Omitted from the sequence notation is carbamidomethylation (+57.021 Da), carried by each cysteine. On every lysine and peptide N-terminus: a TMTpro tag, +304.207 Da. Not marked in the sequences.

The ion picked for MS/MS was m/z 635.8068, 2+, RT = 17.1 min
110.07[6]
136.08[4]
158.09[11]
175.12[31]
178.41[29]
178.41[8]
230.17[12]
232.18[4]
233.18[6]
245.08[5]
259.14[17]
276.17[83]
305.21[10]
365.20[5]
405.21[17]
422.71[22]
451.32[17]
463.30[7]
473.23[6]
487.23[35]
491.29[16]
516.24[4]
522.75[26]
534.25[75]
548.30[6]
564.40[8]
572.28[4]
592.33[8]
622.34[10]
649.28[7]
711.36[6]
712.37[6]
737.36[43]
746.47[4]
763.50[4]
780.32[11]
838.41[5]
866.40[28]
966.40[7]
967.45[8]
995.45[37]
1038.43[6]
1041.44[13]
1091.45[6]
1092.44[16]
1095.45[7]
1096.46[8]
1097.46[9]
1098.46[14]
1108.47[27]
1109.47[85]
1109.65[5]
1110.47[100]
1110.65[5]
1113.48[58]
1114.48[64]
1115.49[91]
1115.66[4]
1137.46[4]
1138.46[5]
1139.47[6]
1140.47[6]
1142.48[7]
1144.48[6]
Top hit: WMDEETR (firm)
Precursor error: +0.5 ppm; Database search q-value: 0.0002; Protein: Endothelin-converting enzyme 1 (ECE1, P42892); Organism: Homo sapiens; Observed mass: 1269.599 Da; Order taken from the database: none
Peaks accounted for:
- 175.12: y1
- 276.17: y2
- 405.21: y3
- 534.25: y4
- 649.28: y5
- 780.32: y6
- 491.29: b1
- 622.34: b2
- 737.36: b3
- 866.40: b4
- 995.45: b5
- 158.09: y1-NH3
- 259.14: y2-NH3
- 516.24: y4-H2O
- 463.30: a1
- 838.41: a4
- 967.45: a5
- 305.21: intact tag

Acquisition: The sample analysed here came from Homo sapiens. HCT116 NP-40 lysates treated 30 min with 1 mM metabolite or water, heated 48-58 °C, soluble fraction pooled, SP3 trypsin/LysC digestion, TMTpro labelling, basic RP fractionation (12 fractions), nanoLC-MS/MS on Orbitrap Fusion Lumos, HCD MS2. The sample: strain: HCT116; material: cell lysate; extract: soluble fraction after 48-58 °C heat gradient; multiplexed treatments: water control, O-acetyl-ADP-ribose, ADP-ribose, nicotinamide, NAD, AMP (1 mM each). Peptides were generated by digestion with trypsin. MS2 spectra: HCD, acquired on Orbitrap Fusion Lumos.